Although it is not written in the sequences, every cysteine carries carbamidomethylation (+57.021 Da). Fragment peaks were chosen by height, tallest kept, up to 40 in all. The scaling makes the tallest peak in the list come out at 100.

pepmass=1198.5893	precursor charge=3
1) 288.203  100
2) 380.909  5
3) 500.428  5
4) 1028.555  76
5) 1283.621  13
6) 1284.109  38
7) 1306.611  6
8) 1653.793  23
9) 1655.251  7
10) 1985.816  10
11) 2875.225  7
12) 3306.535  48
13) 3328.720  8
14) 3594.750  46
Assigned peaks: 288.203 = y2 +IR, 1028.555 = y9, 1283.621 = b22^2+, 3306.535 = b29, 1653.793 = b29^2+
Candidates, best first:
  GWLSLFSESENAGNRWEFLARDPPGNIFDIR (about even, 60%)
  something unlisted (about even, 40%)

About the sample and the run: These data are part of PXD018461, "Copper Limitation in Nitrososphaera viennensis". Organism of origin: Nitrososphaera viennensis EN76. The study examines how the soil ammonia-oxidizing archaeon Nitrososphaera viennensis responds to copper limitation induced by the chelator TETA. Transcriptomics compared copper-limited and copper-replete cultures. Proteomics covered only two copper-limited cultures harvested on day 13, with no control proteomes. Recorded for this sample: strain: EN76; material: cells; treatment: copper limitation (TETA chelator); time: 13 days; extract: TRIzol protein extract. The proteins had been digested by trypsin. The data come from Q Exactive Plus. The software merged each recognised isotope cluster into one peak at charge 1.